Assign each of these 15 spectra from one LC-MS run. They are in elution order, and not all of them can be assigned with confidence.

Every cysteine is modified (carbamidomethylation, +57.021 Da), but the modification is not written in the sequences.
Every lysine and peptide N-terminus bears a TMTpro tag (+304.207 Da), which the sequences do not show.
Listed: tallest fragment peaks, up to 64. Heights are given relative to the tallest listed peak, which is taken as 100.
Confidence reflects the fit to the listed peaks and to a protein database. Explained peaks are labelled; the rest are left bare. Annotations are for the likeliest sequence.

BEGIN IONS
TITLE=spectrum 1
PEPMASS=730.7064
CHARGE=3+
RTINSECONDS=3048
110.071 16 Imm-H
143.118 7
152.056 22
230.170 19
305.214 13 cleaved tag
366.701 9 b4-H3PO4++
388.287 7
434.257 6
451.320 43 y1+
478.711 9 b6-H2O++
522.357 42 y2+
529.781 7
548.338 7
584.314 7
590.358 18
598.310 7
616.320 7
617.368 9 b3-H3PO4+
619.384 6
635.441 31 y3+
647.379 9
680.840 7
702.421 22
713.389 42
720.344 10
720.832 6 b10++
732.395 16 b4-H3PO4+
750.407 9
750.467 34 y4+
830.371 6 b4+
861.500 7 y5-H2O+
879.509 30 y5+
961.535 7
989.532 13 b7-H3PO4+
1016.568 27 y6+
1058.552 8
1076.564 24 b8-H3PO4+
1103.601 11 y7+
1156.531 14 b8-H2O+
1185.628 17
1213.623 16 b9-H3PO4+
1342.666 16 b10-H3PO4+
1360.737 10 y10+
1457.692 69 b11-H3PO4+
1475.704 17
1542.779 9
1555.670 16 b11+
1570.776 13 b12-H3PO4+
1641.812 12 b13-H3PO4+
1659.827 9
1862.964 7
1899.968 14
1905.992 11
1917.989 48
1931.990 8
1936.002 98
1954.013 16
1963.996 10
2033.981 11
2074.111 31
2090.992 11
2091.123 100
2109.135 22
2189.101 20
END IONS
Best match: RSS[+79.9663]DGSLSHEDLAK
Confidence in the match: 0.60
Alternative assignments: RS[+79.9663]SDGSLSHEDLAK - 0.40
The doubt is over which residue is modified.
Precursor neutral mass: 2189.097 Da

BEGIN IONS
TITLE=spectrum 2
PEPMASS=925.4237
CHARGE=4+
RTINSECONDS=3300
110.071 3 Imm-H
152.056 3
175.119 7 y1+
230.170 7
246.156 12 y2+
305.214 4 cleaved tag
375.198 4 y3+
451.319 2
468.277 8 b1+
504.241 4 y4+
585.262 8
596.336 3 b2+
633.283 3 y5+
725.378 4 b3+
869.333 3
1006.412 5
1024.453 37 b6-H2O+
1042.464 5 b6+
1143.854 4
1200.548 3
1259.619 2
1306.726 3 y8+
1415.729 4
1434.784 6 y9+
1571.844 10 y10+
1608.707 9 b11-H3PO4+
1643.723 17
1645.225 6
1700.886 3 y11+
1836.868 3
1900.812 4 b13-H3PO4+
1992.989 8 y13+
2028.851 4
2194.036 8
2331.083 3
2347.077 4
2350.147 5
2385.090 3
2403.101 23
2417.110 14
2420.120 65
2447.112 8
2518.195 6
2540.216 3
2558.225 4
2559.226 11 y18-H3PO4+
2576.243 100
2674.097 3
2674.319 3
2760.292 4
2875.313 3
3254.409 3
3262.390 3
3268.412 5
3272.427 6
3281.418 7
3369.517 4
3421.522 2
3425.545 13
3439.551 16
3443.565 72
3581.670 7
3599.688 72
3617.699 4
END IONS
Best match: YQEDSDPERS[+79.9663]DYEEHQLQKEEEAR
Confidence in the match: 0.90
Alternative assignments: YQEDS[+79.9663]DPERSDYEEHQLQKEEEAR - 0.05
The doubt is over which residue is modified.
Calculated monoisotopic mass: 3697.6667 Da; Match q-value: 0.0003; Precursor neutral mass: 3697.666 Da

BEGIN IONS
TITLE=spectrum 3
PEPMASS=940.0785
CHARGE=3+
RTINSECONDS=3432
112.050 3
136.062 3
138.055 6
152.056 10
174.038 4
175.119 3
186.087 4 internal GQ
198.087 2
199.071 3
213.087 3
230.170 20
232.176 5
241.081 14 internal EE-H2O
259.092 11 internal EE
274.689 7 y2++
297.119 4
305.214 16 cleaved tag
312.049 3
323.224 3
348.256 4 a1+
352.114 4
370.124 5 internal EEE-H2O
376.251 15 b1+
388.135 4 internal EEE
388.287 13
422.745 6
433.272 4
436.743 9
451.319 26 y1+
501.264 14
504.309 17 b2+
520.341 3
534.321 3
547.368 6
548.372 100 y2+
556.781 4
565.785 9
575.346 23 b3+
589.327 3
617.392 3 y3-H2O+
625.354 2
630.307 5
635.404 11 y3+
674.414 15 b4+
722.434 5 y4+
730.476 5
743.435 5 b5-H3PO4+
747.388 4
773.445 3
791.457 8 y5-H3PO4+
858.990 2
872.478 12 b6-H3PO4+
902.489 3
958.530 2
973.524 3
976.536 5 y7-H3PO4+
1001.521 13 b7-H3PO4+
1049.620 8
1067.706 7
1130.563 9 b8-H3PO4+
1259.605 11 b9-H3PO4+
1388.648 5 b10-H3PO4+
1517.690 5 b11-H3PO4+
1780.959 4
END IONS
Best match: AQAVS[+79.9663]EEEEEEEGQS[+79.9663]SSPK
Confidence in the match: 0.95
Calculated monoisotopic mass: 2817.2128 Da; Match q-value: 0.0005; Precursor neutral mass: 2817.214 Da

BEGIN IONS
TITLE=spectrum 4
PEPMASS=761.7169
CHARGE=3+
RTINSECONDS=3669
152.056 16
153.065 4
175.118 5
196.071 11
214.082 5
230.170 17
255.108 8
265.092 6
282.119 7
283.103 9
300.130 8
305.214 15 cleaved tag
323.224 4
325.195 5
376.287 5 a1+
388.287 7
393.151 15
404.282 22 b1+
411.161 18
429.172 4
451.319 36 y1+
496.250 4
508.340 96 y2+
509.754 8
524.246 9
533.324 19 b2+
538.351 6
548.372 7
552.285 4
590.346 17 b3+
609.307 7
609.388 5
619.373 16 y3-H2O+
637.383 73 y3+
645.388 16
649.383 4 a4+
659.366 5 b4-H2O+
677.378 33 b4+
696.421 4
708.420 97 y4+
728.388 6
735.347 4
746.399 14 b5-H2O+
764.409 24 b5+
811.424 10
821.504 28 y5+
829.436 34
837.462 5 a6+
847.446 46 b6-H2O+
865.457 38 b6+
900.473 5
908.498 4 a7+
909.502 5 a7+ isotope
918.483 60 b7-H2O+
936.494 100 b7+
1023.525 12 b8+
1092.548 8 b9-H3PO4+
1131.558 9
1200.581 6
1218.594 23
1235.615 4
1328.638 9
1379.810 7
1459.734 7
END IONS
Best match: VEGSSTASS[+79.9663]GSQLAEGK
Confidence in the match: 0.55
Alternative assignments: VEGSSTASSGS[+79.9663]QLAEGK - 0.40
The doubt is over which residue is modified.
Precursor neutral mass: 2282.129 Da

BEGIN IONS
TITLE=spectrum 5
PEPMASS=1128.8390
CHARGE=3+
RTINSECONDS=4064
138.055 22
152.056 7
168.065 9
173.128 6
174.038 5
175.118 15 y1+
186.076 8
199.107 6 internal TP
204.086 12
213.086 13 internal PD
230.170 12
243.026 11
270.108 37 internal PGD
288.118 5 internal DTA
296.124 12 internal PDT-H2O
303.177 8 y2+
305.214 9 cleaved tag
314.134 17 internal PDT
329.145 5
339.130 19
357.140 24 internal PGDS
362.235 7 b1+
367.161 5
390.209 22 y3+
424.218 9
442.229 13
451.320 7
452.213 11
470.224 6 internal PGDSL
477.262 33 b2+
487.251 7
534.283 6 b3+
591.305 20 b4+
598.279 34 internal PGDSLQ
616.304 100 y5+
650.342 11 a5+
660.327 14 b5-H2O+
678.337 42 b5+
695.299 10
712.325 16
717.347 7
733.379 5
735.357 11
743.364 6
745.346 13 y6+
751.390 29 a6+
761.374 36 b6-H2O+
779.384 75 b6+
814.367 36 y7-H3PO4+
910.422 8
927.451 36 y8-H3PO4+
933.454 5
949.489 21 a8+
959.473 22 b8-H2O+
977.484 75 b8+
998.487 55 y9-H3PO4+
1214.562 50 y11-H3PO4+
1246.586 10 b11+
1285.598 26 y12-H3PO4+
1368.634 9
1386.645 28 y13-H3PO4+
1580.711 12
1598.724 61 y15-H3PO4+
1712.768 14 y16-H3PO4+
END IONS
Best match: GDGGSTPTPGDSLQNPDTASEALS[+79.9663]EPESQR
Confidence in the match: 0.99
Calculated monoisotopic mass: 3383.4963 Da; Precursor neutral mass: 3383.495 Da

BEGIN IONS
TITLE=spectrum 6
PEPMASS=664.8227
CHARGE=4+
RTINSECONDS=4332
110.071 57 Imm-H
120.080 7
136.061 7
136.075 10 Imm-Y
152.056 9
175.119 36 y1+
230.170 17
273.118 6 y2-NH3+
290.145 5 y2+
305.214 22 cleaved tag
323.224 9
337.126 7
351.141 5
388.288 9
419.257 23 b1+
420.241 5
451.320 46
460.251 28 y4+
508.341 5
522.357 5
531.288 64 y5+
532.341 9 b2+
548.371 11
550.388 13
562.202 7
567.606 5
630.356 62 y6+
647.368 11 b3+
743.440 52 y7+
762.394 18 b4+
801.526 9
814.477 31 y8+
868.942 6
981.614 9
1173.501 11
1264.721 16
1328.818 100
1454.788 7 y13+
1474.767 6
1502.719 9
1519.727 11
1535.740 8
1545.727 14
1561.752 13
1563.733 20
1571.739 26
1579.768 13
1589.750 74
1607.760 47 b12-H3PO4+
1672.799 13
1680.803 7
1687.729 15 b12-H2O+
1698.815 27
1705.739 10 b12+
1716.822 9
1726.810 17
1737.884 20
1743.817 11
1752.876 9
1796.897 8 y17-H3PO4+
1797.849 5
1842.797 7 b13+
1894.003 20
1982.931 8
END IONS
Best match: NIDDGT[+79.9663]SDRPYSHALVAGIDR
Confidence in the match: 0.40
Alternative assignments: NIDDGTS[+79.9663]DRPYSHALVAGIDR - 0.40; NIDDGTSDRPYS[+79.9663]HALVAGIDR - 0.10
The doubt is over which residue is modified.
Precursor neutral mass: 2655.262 Da

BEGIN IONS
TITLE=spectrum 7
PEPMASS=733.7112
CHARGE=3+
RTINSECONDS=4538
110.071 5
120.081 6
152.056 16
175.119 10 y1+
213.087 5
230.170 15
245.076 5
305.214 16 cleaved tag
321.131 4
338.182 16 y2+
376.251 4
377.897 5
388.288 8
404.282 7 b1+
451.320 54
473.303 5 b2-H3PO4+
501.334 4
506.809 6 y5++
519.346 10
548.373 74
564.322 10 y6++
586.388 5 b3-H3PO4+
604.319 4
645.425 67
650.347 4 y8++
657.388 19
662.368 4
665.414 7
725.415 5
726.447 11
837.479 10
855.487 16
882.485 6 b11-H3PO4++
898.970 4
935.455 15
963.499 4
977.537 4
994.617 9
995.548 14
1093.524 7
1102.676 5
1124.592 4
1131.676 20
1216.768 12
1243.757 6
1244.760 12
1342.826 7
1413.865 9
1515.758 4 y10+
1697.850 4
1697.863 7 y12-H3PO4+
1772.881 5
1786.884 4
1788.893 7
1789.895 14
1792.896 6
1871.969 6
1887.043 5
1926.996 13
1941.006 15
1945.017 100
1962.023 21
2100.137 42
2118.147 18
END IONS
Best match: VS[+79.9663]ISEGDDKIEYR
Confidence in the match: 0.90
Calculated monoisotopic mass: 2198.1117 Da; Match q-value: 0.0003; Precursor neutral mass: 2198.112 Da

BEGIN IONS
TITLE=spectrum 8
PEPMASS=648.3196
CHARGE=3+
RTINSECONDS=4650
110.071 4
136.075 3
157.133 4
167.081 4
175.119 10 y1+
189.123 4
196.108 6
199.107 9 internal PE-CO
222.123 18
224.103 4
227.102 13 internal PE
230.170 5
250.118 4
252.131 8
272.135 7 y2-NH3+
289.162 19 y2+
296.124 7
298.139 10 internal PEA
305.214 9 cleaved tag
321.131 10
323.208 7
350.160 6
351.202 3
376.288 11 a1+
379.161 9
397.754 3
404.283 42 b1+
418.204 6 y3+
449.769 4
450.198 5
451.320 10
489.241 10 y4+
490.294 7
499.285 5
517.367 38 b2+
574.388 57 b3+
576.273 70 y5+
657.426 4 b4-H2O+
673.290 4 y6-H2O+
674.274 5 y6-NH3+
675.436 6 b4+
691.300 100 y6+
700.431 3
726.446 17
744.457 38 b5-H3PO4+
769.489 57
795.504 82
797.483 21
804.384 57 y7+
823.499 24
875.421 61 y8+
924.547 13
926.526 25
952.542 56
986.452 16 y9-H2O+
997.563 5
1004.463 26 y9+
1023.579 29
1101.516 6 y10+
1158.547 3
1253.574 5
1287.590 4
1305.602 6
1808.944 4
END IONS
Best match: VLGTS[+79.9663]PEAIDSAENR
Confidence in the match: 0.99
Calculated monoisotopic mass: 1941.9369 Da; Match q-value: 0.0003; Precursor neutral mass: 1941.937 Da

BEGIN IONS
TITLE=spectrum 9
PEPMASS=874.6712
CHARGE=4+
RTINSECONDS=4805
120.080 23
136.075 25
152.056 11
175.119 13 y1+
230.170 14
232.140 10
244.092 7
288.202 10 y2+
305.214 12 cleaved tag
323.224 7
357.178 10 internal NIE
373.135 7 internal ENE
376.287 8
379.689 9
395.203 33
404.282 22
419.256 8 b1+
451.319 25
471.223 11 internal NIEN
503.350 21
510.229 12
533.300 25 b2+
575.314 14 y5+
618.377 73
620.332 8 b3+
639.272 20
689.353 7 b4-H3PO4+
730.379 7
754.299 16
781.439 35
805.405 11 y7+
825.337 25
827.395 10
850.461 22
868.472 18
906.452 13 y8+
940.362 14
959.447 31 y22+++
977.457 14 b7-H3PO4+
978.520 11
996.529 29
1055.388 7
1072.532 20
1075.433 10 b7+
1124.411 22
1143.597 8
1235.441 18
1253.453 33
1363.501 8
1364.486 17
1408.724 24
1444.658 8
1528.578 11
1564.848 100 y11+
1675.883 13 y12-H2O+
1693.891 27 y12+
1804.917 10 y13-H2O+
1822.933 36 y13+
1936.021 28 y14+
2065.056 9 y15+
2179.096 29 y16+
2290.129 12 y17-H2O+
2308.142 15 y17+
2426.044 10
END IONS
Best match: NNSS[+79.9663]SSNIENELEEPKETTEGTELR
Confidence in the match: 0.50
Alternative assignments: NNSSSS[+79.9663]NIENELEEPKETTEGTELR - 0.25; NNSSS[+79.9663]SNIENELEEPKETTEGTELR - 0.25
The doubt is over which residue is modified.
Precursor neutral mass: 3494.656 Da

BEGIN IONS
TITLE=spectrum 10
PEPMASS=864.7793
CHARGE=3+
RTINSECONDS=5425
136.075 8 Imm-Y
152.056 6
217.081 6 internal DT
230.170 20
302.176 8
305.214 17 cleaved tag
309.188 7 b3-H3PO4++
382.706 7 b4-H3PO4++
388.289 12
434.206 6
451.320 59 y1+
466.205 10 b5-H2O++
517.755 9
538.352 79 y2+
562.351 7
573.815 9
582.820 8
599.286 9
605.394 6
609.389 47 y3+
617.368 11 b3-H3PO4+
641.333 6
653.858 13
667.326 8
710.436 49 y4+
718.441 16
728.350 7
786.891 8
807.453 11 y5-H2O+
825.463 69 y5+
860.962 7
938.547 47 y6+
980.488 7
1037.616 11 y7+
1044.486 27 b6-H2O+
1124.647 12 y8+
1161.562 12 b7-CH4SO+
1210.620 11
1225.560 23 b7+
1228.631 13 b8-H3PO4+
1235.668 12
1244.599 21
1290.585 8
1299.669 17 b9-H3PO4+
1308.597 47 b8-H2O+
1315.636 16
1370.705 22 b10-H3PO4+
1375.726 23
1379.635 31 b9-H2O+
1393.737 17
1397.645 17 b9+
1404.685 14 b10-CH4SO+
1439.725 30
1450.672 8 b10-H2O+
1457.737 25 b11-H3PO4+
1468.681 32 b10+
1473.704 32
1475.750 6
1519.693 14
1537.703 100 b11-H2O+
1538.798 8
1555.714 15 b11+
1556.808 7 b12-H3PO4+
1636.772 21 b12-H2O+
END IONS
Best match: RSS[+79.9663]M[+15.9949]SLYTAASVIDTASK
Confidence in the match: 0.55
Alternative assignments: RS[+79.9663]SM[+15.9949]SLYTAASVIDTASK - 0.45
The doubt is over which residue is modified.
Precursor neutral mass: 2591.316 Da

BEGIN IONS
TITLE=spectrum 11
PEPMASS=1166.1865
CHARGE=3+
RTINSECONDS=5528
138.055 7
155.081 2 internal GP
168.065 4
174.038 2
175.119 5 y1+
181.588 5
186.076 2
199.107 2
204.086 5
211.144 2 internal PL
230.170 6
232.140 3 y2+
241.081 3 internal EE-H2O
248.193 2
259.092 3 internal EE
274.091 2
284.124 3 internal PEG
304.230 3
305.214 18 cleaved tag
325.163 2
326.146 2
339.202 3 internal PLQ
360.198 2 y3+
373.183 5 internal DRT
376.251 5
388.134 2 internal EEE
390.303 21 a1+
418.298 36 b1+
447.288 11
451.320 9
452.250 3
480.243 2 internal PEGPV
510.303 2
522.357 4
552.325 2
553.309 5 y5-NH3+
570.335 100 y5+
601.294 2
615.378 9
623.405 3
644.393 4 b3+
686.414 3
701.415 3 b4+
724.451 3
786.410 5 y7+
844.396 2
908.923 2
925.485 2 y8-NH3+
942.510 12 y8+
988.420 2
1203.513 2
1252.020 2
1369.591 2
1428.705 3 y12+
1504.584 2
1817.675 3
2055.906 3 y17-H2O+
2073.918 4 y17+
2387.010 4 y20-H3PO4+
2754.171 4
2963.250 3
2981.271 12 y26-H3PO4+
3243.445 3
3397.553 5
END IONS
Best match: LPEGPVDS[+79.9663]EDEEEEEEEIDRTDPLQGR
Confidence in the match: 0.90
Calculated monoisotopic mass: 3495.5375 Da; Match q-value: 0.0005; Precursor neutral mass: 3495.538 Da

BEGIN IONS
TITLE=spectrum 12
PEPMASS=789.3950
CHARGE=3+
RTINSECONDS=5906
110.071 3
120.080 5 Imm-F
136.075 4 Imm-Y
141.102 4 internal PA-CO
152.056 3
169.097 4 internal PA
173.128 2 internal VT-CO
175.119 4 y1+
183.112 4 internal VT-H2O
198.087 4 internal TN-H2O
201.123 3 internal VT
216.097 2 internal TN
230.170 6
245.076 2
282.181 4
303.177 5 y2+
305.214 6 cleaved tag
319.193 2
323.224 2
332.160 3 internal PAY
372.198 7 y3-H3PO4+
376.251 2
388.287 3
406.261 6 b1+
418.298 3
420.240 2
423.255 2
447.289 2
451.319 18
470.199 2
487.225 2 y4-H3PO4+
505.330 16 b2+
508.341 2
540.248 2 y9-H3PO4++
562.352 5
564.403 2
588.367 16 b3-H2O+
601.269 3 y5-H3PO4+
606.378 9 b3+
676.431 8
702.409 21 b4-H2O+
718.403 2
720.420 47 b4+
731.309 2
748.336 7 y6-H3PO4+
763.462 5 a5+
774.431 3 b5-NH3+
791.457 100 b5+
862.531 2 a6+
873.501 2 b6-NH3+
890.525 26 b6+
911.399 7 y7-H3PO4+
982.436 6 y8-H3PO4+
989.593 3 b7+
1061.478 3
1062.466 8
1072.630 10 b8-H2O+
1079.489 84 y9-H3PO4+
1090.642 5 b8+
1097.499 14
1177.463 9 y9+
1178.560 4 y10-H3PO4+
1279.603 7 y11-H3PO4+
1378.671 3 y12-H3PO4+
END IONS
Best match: TVTNAVVTVPAYFNDS[+79.9663]QR
Confidence in the match: 0.99
Calculated monoisotopic mass: 2365.1640 Da; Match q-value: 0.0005; Precursor neutral mass: 2365.163 Da

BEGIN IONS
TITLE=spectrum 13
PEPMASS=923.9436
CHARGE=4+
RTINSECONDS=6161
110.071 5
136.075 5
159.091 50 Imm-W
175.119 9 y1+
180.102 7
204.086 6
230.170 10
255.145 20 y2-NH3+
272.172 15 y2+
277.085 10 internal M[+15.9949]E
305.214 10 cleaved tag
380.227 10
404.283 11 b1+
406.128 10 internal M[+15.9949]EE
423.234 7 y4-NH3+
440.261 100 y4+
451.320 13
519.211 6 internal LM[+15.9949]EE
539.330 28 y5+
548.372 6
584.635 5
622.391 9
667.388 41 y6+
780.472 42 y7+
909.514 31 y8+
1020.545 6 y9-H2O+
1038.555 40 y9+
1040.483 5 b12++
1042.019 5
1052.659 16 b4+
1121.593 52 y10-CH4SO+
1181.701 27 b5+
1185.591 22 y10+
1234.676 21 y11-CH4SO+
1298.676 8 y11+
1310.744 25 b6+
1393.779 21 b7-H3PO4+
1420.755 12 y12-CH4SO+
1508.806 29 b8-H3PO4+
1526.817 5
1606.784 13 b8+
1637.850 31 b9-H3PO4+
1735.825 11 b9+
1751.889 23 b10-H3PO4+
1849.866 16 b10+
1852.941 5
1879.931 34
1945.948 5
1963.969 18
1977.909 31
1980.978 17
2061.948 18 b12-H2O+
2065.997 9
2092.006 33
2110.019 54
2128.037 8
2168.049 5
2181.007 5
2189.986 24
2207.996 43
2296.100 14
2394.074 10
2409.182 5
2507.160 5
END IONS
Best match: VSKEEET[+79.9663]DENETEWLM[+15.9949]EEIQVPAPR
Confidence in the match: 0.95
Calculated monoisotopic mass: 3691.7461 Da; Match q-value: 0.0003; Precursor neutral mass: 3691.745 Da

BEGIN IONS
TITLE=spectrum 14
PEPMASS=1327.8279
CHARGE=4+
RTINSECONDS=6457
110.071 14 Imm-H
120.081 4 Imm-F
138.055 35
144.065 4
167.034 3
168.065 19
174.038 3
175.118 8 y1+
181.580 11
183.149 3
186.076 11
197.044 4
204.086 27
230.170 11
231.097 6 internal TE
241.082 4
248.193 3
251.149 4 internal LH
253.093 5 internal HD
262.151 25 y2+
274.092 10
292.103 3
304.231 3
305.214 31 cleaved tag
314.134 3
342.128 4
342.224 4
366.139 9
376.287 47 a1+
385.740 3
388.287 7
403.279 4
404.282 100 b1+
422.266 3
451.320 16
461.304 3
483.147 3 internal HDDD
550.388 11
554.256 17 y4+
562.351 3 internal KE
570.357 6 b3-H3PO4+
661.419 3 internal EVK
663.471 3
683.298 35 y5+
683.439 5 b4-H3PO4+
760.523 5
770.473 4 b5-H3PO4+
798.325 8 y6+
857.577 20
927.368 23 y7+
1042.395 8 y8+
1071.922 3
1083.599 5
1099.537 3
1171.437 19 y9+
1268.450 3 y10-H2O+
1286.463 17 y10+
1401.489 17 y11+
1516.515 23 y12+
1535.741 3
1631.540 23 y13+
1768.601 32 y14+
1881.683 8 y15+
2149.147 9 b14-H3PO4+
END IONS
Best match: VPS[+79.9663]ISTETEEEEVKEEETETSDLFLHDDDDEDEDEYESR
Confidence in the match: 0.98
Calculated monoisotopic mass: 5307.2808 Da; Precursor neutral mass: 5307.282 Da

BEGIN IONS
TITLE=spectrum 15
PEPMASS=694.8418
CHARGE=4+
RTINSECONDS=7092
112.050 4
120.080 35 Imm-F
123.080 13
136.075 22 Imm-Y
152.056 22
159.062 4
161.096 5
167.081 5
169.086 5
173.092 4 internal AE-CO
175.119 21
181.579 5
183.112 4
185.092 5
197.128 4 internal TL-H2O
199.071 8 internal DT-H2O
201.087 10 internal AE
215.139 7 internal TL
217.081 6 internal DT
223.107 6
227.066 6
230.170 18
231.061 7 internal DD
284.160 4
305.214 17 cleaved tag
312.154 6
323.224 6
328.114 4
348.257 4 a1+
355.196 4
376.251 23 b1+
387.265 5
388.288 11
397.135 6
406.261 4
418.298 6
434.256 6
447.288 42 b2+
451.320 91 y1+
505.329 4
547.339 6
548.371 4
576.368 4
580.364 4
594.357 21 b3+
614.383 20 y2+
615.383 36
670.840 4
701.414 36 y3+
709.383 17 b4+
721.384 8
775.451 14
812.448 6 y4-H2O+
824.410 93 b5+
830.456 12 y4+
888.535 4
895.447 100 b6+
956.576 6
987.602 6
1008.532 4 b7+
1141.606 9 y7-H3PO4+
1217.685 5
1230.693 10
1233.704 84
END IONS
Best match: AAFDDAIAELDTLS[+79.9663]EESYK
Confidence in the match: 0.85
Alternative assignments: AAFDDAIAELDT[+79.9663]LSEESYK - 0.10
The doubt is over which residue is modified.
Calculated monoisotopic mass: 2775.3389 Da; Precursor neutral mass: 2775.338 Da

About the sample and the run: Sample source (organism): Mus musculus. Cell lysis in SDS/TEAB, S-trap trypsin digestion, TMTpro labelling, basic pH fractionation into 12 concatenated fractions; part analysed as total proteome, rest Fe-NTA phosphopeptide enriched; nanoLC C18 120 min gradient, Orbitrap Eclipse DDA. Sample conditions: material: chondrocytes; extract: phosphopeptide enriched (Fe-NTA); fraction: 02. Protein digestion was performed with trypsin.